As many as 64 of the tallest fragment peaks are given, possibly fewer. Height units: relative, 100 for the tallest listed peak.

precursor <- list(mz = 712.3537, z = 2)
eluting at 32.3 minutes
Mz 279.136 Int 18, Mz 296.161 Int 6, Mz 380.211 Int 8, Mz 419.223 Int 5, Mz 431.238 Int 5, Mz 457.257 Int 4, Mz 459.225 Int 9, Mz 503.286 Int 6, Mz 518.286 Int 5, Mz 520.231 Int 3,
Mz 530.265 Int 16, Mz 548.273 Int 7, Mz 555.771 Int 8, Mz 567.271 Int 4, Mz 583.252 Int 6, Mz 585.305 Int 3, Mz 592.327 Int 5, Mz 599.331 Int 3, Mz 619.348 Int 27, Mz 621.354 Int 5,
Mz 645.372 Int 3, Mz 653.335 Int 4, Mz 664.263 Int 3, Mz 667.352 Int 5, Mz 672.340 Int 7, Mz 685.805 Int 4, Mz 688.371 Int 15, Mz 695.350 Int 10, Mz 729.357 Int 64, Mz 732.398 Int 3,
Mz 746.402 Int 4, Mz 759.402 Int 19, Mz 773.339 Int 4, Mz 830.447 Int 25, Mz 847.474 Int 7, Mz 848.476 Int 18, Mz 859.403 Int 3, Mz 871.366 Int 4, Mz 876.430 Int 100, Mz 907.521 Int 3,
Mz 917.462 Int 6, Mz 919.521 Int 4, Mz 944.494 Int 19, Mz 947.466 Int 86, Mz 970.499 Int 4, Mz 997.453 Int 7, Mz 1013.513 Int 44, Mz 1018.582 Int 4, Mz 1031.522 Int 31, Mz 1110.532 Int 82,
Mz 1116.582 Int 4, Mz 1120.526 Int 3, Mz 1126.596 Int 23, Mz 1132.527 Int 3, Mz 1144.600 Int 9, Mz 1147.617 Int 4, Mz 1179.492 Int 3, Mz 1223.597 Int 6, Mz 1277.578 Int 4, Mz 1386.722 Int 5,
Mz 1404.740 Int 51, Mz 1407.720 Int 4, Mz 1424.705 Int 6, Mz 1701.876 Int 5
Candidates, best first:
1) EAIYAFGSQYFK (almost certain, 99%)
PTMs: none
Formula: C69H94N14O19
Precursor mass error: +7.6 ppm
Matched intensity: 47%
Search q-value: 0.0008
Measured neutral mass: 1422.693 Da
Ion assignments: 296.161 is b3-18, 459.225 is b4-18, 530.265 is b5-18, 548.273 is b5, 555.771 is y9^2, 585.305 is y4, 667.352 is a6, 672.340 is y5, 695.350 is b6, 729.357 is y6, 859.403 is y7-17, 876.430 is y7, 947.466 is y8, 1110.532 is y9, 1223.597 is y10, 1277.578 is b11

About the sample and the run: Material from Phytophthora nicotianae was analysed. Conditions of this sample: material: zoospore flagella membrane fraction; time: zoospore stage; medium: V8 liquid medium, then 2% water agar for 7 days, zoospores released in water; extract: membrane-enriched (Mem-PER), SDS-PAGE gel band in-gel tryptic digest. Proteins were subjected to digestion with trypsin. MS/MS acquired on timsTOF Pro.